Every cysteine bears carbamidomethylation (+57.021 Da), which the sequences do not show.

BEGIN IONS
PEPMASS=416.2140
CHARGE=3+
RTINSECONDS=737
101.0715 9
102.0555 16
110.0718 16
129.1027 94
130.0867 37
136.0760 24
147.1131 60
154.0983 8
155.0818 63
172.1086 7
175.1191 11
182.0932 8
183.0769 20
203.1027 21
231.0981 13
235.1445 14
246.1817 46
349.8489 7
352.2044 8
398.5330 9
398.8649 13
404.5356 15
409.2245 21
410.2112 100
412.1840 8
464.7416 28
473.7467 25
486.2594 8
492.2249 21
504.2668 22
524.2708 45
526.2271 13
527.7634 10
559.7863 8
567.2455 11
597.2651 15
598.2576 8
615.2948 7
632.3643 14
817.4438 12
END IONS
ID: QATENAKEEVK
Confidence in the match: firm
Mods: none | Monoisotopic mass: 1245.6201 Da | Matched intensity: 77% | Bond coverage: 9 of 10 | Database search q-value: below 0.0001 | Neutral mass: 1245.620 Da
Matched peaks:
- 101.0715: a1
- 102.0555: immonium E
- 129.1027: y1-H2O
- 130.0867: y1-NH3
- 147.1131: y1
- 172.1086: a2
- 182.0932: b2-H2O
- 183.0769: b2-NH3
- 203.1027: int(TE-CO)
- 231.0981: int(TE)
- 246.1817: y2
- 349.8489: y9^3
- 352.2044: y6^2
- 409.2245: y7^2
- 410.2112: precursor-H2O^3
- 412.1840: b4-H2O
- 464.7416: y8-H2O^2
- 473.7467: y8^2
- 486.2594: y4-H2O
- 492.2249: b9-H2O^2
- 504.2668: y4
- 524.2708: y9^2
- 526.2271: b5-H2O
- 559.7863: y10^2
- 597.2651: b6-H2O
- 632.3643: y5
- 817.4438: y7

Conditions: Sample species: Mus musculus. Recorded for this sample: material: primary hepatocytes; genotype: liver-specific Cluh knockout. Digested with trypsin. Instrument = Q Exactive; fragmentation = HCD.